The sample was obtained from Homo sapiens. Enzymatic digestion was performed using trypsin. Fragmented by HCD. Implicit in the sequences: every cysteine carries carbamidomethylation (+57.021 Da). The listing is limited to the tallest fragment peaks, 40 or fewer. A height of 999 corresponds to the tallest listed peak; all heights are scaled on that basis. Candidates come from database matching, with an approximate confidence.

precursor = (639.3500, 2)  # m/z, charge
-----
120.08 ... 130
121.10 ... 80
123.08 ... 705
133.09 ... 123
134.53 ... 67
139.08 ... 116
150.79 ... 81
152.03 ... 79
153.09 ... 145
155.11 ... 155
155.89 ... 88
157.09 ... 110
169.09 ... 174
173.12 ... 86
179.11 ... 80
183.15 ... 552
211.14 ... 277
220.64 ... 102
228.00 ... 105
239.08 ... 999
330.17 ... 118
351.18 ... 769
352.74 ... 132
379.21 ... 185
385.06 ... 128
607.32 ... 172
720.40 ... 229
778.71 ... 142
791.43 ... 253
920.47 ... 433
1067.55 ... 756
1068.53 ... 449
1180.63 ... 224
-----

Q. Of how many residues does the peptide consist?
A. A total of 11 residues.

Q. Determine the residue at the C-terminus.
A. Arginine (R).

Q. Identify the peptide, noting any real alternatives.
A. {"PLFQ[Deamidated]ALIDGFR": "99%"}

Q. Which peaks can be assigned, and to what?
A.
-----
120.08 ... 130 imm F
121.10 ... 80 unassigned
123.08 ... 705 unassigned
133.09 ... 123 unassigned
134.53 ... 67 unassigned
139.08 ... 116 unassigned
150.79 ... 81 unassigned
152.03 ... 79 unassigned
153.09 ... 145 unassigned
155.11 ... 155 unassigned
155.89 ... 88 unassigned
157.09 ... 110 unassigned
169.09 ... 174 unassigned
173.12 ... 86 unassigned
179.11 ... 80 unassigned
183.15 ... 552 a2
211.14 ... 277 b2
220.64 ... 102 unassigned
228.00 ... 105 unassigned
239.08 ... 999 unassigned
330.17 ... 118 unassigned
351.18 ... 769 unassigned
352.74 ... 132 unassigned
379.21 ... 185 y3
385.06 ... 128 unassigned
607.32 ... 172 y5
720.40 ... 229 y6
778.71 ... 142 unassigned
791.43 ... 253 y7
920.47 ... 433 y8
1067.55 ... 756 y9
1068.53 ... 449 unassigned
1180.63 ... 224 y10
-----